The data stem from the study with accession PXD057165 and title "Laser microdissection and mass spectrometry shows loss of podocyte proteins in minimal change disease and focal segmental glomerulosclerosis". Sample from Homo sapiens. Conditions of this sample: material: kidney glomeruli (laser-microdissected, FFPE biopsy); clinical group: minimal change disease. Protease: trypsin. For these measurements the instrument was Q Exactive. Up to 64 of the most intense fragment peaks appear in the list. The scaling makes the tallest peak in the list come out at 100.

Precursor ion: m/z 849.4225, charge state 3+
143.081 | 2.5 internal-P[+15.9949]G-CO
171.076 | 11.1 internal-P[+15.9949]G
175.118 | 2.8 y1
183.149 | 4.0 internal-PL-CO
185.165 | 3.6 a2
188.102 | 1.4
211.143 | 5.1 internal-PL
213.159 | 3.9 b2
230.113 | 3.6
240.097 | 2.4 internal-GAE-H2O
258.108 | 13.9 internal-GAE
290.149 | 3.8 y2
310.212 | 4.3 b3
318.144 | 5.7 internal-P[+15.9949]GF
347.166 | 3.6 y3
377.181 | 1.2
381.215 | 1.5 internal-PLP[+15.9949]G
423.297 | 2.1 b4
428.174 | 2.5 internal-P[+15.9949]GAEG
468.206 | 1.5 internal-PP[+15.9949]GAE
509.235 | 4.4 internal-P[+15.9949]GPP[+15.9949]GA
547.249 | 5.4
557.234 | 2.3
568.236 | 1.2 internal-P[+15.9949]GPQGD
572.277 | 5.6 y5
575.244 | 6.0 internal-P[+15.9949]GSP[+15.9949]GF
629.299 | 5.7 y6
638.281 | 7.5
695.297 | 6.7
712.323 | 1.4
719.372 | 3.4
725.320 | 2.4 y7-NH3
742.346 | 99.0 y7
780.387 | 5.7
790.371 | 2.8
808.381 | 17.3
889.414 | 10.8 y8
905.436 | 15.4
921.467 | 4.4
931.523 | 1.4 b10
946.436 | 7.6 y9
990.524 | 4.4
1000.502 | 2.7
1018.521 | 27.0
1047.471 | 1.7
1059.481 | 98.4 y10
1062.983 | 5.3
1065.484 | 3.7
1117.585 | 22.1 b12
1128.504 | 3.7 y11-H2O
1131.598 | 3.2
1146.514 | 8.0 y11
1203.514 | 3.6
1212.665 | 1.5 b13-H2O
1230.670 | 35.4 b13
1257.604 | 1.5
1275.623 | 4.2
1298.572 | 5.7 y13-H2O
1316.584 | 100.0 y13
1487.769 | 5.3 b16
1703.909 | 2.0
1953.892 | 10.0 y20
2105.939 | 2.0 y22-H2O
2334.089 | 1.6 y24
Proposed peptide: IVPLP[+15.9949]GPP[+15.9949]GAEGLP[+15.9949]GSP[+15.9949]GFP[+15.9949]GPQGDR
How sure: fair
Neutral mass: 2545.246 Da